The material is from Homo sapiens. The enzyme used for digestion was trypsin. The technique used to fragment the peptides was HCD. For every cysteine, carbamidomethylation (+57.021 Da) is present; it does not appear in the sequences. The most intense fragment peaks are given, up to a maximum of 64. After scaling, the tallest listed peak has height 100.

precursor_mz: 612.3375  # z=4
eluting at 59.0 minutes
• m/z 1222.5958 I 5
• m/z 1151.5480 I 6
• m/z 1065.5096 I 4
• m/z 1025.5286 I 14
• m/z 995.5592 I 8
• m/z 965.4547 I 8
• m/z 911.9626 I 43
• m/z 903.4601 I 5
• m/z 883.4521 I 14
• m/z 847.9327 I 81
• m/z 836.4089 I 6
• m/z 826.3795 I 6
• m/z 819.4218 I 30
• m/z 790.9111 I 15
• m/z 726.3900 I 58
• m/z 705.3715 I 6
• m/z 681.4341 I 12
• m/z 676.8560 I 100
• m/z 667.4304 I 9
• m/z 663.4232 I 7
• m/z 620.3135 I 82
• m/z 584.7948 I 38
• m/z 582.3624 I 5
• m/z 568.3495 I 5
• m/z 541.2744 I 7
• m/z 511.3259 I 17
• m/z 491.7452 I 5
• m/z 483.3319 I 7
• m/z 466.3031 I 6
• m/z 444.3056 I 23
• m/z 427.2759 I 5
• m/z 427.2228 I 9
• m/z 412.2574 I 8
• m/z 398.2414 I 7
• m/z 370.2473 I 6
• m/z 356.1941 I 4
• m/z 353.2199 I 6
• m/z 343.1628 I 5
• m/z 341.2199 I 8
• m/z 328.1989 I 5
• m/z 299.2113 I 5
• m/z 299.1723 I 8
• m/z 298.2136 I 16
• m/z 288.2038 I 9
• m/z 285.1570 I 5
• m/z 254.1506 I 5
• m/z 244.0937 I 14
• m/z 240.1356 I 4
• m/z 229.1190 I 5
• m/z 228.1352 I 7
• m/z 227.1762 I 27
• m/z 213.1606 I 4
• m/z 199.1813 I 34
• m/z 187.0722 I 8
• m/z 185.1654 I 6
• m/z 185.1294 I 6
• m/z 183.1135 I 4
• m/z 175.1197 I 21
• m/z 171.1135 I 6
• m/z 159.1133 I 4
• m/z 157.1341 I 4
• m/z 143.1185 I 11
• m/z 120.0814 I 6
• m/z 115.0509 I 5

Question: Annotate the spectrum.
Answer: {"175.12": "y1 +R", "444.31": "y3 +LR", "427.22": "y6++ +MYD", "491.75": "y7++ +E", "541.27": "y8++ +V", "584.79": "y9++ +S", "620.31": "y10++ +A", "676.86": "y11++ +L", "726.39": "y12++ +V", "790.91": "y13++ +E", "819.42": "y14++ +G", "847.93": "y15++ +G", "883.45": "y16++ +A", "911.96": "y17++ +G", "1025.53": "y20++ +GGL", "227.18": "b2 +LL", "298.21": "b3 +A", "511.33": "b6 +VGG", "681.43": "b8 +LG", "995.56": "b12", "427.28": "y3-NH3", "705.37": "y5-NH3", "836.41": "y6-NH3", "965.45": "y7-NH3", "1151.55": "y9-NH3", "1222.60": "y10-NH3", "663.42": "b8-H2O", "199.18": "a2", "483.33": "a6", "115.05": "GG internal", "143.12": "AV-CO internal", "157.13": "LA-CO internal", "171.11": "AV internal", "185.13": "LA internal", "185.17": "VL-CO internal", "187.07": "GE internal", "213.16": "VL internal", "228.14": "AVG internal", "229.12": "EV internal", "244.09": "GGE internal", "285.16": "AVGG internal", "299.17": "GLGA internal", "341.22": "LAVG internal", "343.16": "GGEV internal"}

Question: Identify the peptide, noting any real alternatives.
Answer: LLAVGGLGAGGEVLASVEMYDLRR (high, 99%)

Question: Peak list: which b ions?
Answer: b2, b3, b6, b8 and b12.

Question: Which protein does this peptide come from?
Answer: Kelch-like protein 34 (KLHL34, Q8N239), residues 427 to 450.

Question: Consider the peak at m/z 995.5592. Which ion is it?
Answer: The ion observed at m/z 995.5592 is b12. It represents the first 12 residues (LLAVGGLGAGGE), charge 1+.